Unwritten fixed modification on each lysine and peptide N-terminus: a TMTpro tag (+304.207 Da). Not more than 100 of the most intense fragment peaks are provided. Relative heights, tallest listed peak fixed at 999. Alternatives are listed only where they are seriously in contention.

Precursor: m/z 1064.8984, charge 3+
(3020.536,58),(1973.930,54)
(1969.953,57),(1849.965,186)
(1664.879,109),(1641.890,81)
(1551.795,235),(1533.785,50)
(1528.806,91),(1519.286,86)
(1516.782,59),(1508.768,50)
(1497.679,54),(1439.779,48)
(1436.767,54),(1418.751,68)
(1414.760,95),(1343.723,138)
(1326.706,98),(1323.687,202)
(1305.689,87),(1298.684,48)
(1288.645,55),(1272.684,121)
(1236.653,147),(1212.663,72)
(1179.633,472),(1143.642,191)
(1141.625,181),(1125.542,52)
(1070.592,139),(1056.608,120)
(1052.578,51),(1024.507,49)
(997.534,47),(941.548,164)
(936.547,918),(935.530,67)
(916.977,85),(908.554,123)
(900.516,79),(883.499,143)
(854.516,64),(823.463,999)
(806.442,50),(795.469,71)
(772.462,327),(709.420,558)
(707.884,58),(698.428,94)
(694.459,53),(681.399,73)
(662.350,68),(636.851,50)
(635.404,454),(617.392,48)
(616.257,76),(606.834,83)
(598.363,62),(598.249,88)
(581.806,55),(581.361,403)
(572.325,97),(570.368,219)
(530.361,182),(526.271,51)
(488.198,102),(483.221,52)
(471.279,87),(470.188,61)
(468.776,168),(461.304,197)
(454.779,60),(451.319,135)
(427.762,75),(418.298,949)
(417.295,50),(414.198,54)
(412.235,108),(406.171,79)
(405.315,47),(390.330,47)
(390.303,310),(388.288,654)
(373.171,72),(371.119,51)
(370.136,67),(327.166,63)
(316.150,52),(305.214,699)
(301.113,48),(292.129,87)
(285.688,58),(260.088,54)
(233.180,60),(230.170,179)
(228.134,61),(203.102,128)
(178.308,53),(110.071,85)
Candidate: IYQNIQDGSLDLNAAESGVQHKPS
Conf.: 0.99
Mass error: +0.8 ppm
Intensity explained: 68%
Backbone bonds with an ion: 20 of 23
Protein match: Ras-related protein Rab-14 (Rab14, Q91V41)
Measured neutral mass: 3191.673 Da
Specificity: one end was not made by the enzyme
Ion assignments:
  110.071 immonium H
  203.102 y2
  228.134 int NI
  260.088 int DGS
  292.129 int YQ
  301.113 int QDG
  305.214 tag ion
  316.150 int SLD
  373.171 int DGSL
  390.303 a1
  406.171 int YQN
  414.198 int IQDG
  418.298 b1
  530.361 int KP
  570.368 int HK
  572.325 y8 2+
  581.361 b2
  617.392 y3-H2O
  635.404 y3
  636.851 y9 2+
  698.428 int QHK
  707.884 y11 2+
  709.420 b3
  772.462 y4
  795.469 a4
  806.442 b4-NH3
  823.463 b4
  883.499 y5-NH3
  900.516 y5
  908.554 a5
  936.547 b5
  1056.608 y7
  1143.642 y8
  1179.633 b7
  1236.653 b8
  1272.684 y9
  1323.687 b9
  1326.706 y10-NH3
  1343.723 y10
  1414.760 y11
  1418.751 b10-H2O
  1436.767 b10
  1528.806 y12
  1533.785 b11-H2O
  1551.795 b11
  1641.890 y13
  1664.879 b12
  1849.965 b14

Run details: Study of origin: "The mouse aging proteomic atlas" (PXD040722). Organism(s): Mus musculus. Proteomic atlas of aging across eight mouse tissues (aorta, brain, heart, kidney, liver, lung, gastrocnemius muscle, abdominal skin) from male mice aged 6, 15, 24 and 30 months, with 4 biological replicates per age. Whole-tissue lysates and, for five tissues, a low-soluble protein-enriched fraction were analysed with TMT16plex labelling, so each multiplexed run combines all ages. Protease used: trypsin. For these measurements the instrument was Orbitrap Fusion Lumos.